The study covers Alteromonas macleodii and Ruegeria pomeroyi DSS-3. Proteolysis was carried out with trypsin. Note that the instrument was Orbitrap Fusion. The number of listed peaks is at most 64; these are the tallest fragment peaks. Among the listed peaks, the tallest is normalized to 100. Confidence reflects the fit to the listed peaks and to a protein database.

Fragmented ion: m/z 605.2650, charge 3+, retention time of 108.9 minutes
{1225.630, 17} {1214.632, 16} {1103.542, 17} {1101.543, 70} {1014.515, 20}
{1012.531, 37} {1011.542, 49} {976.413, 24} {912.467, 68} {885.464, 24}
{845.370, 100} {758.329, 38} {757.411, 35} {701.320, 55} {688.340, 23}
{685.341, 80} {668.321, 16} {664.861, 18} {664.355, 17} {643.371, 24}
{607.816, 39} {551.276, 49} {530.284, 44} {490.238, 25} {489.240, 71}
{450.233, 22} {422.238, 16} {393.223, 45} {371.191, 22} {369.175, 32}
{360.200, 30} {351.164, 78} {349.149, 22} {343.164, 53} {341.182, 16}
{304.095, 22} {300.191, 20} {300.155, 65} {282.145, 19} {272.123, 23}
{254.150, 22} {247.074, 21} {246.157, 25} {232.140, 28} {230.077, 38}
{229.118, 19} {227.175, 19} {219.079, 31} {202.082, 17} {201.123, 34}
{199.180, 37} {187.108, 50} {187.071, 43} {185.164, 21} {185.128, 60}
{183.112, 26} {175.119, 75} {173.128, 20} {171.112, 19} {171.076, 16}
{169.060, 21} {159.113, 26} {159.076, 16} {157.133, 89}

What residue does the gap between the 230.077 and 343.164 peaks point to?
Difference 113.087, in line with leucine or isoleucine (L/I) (residue mass 113.084).

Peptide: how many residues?
16 residues in total.

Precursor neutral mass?
From (m/z − 1.00728) × 3 we get 1812.773 Da.

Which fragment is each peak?
y1 +R = 175.119, y2 +G = 232.140, y3 +Q = 360.200, y4 +E = 489.240, y6 +PD = 701.320, y6^2 = 351.164, y8 +SG = 845.370, y9 +M = 976.413, b2 +ND = 230.077, b3 +L = 343.164, a2 = 202.082, int. FNS = 349.149

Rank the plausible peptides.
NDLFNSFMSGPDEQGR (0.99)

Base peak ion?
For m/z 845.370, the assignment is y8: the last 8 residues (SGPDEQGR), charge 1+.